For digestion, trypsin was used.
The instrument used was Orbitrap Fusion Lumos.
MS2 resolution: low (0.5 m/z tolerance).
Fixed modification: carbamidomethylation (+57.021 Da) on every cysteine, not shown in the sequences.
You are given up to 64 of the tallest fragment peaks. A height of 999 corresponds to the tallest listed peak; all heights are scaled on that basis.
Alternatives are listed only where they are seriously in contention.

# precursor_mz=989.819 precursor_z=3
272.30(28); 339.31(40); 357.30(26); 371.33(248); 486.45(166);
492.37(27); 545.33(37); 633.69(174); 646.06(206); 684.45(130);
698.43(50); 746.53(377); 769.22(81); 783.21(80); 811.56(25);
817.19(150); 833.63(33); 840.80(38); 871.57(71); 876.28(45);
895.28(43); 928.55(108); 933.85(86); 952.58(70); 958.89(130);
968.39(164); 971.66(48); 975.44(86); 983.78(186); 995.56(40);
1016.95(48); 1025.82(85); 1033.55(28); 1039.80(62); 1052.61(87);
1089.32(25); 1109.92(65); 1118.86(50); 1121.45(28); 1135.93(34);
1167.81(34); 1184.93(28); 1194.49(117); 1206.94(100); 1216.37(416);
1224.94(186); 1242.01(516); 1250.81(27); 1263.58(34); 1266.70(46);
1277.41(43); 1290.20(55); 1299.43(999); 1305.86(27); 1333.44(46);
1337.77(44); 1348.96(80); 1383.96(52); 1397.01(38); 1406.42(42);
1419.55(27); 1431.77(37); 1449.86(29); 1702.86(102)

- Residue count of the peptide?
  Length: 28 residues.

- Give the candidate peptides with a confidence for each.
  IATAYPDADDLREAAEGRGPTVPDDVPR [high]

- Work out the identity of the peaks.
  y2 at 272.30, y3 at 371.33, y4 at 486.45, y6 at 698.43, y9 at 995.56, y10 at 1052.61, y15 2+ at 769.22, y16 2+ at 833.63, y18 2+ at 968.39, y18 3+ at 646.06, y19 2+ at 1025.82, y19 3+ at 684.45, y21 2+ at 1118.86, y21 3+ at 746.53, y23 2+ at 1224.94, y23 3+ at 817.19, y26 3+ at 928.55, b4 at 357.30, b10 at 1033.55, b13 at 1431.77, b16 at 1702.86, b18 2+ at 958.89, b22 2+ at 1135.93, b24 2+ at 1242.01, b25 2+ at 1299.43, b26 2+ at 1348.96, b4-H2O at 339.31, b25-H2O 2+ at 1290.20, a5 at 492.37, y12 2+ or b18-H2O 3+ at 633.69

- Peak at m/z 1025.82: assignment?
  m/z 1025.82 is y19 2+: the last 19 residues (DLREAAEGRGPTVPDDVPR), charge 2+.

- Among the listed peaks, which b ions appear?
  b4, b10, b13, b16, b18, b22, b24, b25 and b26.

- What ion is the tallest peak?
  The ion b25 2+ gives the peak at m/z 1299.43; it corresponds to the first 25 residues (IATAYPDADDLREAAEGRGPTVPDD), charge 2+.